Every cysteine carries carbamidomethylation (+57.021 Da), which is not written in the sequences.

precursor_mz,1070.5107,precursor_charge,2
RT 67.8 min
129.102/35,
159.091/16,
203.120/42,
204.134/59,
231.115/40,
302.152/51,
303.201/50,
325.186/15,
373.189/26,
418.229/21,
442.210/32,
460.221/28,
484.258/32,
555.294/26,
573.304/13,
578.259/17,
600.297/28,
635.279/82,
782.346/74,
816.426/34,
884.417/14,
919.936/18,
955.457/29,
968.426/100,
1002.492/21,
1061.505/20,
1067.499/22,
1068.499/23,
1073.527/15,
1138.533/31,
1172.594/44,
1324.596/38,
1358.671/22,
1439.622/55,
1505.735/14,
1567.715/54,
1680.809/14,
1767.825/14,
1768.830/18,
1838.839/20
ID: MVAASIKDGEAVWFGCDVGK
Assignment confidence: 0.99
Mods: only the fixed ones | Molecular formula: C94H146N24O29S2 | Calculated mass: 2139.0129 Da | Precursor mass error: -2.8 ppm | Matched intensity: 93% | Backbone bonds with an ion: 16 of 19 | From protein: Bleomycin hydrolase (BLMH, Q13867) | Taxon: Homo sapiens
Ion assignments: y(8) 968.43, y(6) 635.28, y(7) 782.35, y(2) 204.13, y(13) 1439.62, y(14) 1567.72, b(3) 302.15, y(3) 303.20, b(12) 1172.59, a(2) 203.12, b(2) 231.12, y(12) 1324.60, y(1)-H2O 129.10, b(8) 816.43, b(5)-H2O 442.21, y(10) 1138.53, y(18)²⁺ 955.46, b(5) 460.22, b(4) 373.19, b(6)-H2O 555.29, y(9) isotope 1068.50, y(9) 1067.50, b(13) 1358.67, b(10) 1002.49, y(4) 418.23, precursor-H2O²⁺ 1061.51, y(16) isotope 1768.83, y(17)²⁺ 919.94, y(5) 578.26, imm W 159.09, b(11) 1073.53, y(16) 1767.83, y(15) 1680.81, y(16)²⁺ 884.42, b(14) 1505.74, b(6) 573.30

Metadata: Organism(s): Homo sapiens. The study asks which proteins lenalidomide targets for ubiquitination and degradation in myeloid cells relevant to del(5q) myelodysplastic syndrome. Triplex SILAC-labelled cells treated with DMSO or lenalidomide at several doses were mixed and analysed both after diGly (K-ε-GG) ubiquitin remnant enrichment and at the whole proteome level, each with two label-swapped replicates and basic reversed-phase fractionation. Sample details: extract: whole proteome; method: triplex SILAC (light/medium/heavy), basic reversed-phase fractionation, Q Exactive; silac mix: light lenalidomide 1 uM, medium lenalidomide 10 uM, heavy DMSO; fraction: 12. Enzyme used for proteolysis: trypsin. The fragmentation method was HCD.